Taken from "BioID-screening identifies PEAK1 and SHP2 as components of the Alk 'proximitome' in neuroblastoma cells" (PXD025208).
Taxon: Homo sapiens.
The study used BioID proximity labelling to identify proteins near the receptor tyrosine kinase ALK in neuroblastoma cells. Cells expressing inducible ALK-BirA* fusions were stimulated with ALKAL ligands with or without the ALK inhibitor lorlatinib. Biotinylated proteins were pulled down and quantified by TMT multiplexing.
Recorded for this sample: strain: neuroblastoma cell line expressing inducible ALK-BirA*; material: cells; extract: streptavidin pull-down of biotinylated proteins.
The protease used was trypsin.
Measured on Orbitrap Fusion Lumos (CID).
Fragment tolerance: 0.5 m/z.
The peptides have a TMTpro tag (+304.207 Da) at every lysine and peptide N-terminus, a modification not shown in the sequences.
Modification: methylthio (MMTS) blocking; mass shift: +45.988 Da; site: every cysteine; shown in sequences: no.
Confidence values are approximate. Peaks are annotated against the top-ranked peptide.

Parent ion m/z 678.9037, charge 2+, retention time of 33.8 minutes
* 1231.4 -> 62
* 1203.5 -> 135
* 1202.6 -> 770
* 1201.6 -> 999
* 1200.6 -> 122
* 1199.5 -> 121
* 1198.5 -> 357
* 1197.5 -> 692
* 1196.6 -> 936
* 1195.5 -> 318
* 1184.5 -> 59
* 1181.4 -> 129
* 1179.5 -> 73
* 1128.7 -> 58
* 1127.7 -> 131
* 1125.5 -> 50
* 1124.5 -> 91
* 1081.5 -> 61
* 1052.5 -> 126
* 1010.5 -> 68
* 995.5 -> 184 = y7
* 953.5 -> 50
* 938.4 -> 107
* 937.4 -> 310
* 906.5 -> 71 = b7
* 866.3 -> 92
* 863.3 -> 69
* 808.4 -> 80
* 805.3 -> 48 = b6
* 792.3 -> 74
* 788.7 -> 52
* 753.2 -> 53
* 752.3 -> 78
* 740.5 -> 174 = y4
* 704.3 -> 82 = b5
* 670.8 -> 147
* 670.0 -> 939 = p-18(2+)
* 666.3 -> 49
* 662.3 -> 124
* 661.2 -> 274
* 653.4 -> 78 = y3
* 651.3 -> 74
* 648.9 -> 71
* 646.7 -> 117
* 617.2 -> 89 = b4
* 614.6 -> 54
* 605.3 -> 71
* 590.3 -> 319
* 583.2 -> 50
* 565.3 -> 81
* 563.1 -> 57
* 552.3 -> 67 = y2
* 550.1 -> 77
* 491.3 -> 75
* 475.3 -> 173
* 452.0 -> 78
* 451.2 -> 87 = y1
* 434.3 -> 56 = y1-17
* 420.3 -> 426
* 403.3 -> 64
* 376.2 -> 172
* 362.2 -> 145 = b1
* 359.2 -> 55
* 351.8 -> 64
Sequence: GPSASTTK, probability 90%
PTMs: only the fixed ones
Calculated monoisotopic mass: 1355.7906 Da
Backbone bonds with an ion: 5 of 7
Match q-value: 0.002
Protein: Kinesin-like protein KIF26B (KIF26B, Q2KJY2)
Protein positions: 1747-1754